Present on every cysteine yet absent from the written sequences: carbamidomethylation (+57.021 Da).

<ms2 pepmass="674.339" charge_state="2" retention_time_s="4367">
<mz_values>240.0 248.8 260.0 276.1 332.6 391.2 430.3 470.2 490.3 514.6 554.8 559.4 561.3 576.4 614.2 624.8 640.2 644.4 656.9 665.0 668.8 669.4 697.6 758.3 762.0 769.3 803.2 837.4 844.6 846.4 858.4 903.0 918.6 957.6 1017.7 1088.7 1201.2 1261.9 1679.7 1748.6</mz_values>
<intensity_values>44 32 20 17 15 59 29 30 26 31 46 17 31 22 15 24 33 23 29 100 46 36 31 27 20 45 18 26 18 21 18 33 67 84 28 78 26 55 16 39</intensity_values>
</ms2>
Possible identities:
1) VCAVDEIAVDEK (confidence 0.99)
Chemical formula: C56H94N14O22S
Theoretical neutral mass: 1346.6388 Da
Matched intensity: 44%
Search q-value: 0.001
Protein match: Glyoxalase domain-containing protein (dnm_089880, A0A975GT98)
Residues: 174-185
Organism: Desulfonema magnum
Fragment assignments:
| m/z | ion |
|---|---|
| 260.0 | b2 |
| 276.1 | y2 |
| 391.2 | y3 |
| 430.3 | b4 |
| 490.3 | y4 |
| 561.3 | y5 |
| 624.8 | y11 2+ |
| 665.0 | precursor-H2O 2+ |
| 803.2 | y7 |
| 858.4 | b8 |
| 918.6 | y8 |
| 957.6 | b9 |
| 1017.7 | y9 |
| 1088.7 | y10 |

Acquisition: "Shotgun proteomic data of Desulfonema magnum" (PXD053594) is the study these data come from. The sample material stems from Desulfonema magnum str. Montpellier. The peptides result from digestion with trypsin. The spectra were recorded on Bruker Daltonics amaZon series. The fragment scans are low resolution (about ±0.5 m/z).